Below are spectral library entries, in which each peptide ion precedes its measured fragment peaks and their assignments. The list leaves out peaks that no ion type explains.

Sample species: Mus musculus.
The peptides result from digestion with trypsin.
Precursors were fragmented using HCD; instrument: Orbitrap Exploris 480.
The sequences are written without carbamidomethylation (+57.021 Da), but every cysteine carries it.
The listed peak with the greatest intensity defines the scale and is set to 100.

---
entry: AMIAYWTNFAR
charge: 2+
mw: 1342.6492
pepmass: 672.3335
mzs: [1141.583,1028.497,957.460,794.398,777.375,608.318,591.298,507.268,387.209,316.170,246.158,245.134,217.137,216.099,203.085,185.130,175.119,175.090,159.092,158.093,157.135,136.076,120.081]
intensities: [29,100,83,76,7,47,4,10,9,32,4,5,5,4,62,10,14,48,12,5,10,60,38]
ann: ["y9","y8","y7","y6","y6-NH3","y5","y5-NH3","y4","b4","b3","y2","MI internal","MI-CO internal","TN internal","b2","IA internal","y1","a2","imm W","y1-NH3","IA-CO internal","imm Y","imm F"]
Confidence: almost certain